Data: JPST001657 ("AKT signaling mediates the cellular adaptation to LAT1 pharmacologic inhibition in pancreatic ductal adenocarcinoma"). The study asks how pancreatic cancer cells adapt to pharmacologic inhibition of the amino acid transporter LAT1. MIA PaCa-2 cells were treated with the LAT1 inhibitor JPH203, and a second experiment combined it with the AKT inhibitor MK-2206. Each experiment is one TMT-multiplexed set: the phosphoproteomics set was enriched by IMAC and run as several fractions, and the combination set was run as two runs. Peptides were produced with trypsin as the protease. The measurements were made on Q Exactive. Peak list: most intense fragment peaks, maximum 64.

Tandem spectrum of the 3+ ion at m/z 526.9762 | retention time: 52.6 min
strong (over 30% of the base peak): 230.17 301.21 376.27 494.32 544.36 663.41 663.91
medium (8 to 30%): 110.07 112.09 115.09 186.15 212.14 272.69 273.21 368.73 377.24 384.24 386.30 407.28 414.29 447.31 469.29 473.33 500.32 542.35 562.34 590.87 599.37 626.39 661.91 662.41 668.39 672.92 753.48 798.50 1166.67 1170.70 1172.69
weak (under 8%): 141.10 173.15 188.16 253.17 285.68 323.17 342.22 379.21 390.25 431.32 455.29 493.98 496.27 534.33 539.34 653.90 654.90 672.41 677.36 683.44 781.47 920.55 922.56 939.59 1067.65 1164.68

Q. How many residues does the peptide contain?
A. Number of residues: 10.

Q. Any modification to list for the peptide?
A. Yes - a TMT 6/10/11-plex tag on the N-terminus, phosphorylation on S5 and a TMT 6/10/11-plex tag on K10.

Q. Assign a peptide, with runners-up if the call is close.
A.
1. (tmt)-AIQGS(ph)LRPAK(tmt) [0.99]

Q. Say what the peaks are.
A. 112.09 immonium R-NH3; 230.17 tag ion; 272.69 y3++; 273.21 a1; 301.21 b1; 342.22 y4-NH3++; 376.27 y1; 386.30 a2; 407.28 y5++; 414.29 b2; 447.31 y2; 469.29 b7-H3PO4++; 494.32 precursor-H3PO4+++; 534.33 y8-H3PO4++; 542.35 b3; 544.36 y3; 590.87 y9-H3PO4++; 599.37 b4; 668.39 b5-H3PO4; 683.44 y4-NH3; 781.47 b6-H3PO4; 939.59 y7-H3PO4; 1067.65 y8-H3PO4